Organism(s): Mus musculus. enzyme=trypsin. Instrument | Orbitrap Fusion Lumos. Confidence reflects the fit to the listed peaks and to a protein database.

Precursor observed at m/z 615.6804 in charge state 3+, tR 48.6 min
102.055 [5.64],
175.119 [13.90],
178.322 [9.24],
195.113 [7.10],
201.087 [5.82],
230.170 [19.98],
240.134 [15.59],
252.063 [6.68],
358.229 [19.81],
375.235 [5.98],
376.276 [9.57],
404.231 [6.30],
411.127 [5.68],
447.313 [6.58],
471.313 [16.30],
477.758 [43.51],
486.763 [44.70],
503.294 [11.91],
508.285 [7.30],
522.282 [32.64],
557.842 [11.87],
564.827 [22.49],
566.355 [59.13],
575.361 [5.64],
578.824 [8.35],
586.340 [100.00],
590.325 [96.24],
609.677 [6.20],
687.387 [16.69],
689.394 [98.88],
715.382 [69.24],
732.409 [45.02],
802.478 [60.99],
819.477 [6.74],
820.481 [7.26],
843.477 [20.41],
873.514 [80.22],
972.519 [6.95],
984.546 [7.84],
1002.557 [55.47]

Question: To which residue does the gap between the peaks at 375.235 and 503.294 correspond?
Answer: The separation is 128.059, consistent with glutamine (Q) at residue mass 128.059.

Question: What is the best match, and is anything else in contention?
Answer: QLDEK[TMT6plex]EALVSQLSR, probability 99%

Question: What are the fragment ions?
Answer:
ion	m/z
y6	689.394
y5	590.325
y8	873.514
y7	802.478
y9	1002.557
b6++	486.763
b6-H2O++	477.758
b7++	522.282
b5	843.477
intact tag	230.170
int EK[TMT6plex]EA	687.387
y1	175.119
y4	503.294
b8++	578.824
y9-H2O	984.546
b6	972.519
precursor-H2O+++	609.677
y3	375.235
int EA	201.087
immonium E	102.055

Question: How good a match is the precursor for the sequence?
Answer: From the calculated m/z, 615.6808, an error of -0.7 ppm follows.

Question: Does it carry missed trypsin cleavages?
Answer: Yes; the enzyme missed 1, after K5.

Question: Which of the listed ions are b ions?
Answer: b5, b6, b7 and b8.

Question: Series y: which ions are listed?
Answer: y1, y3, y4, y5, y6, y7, y8 and y9.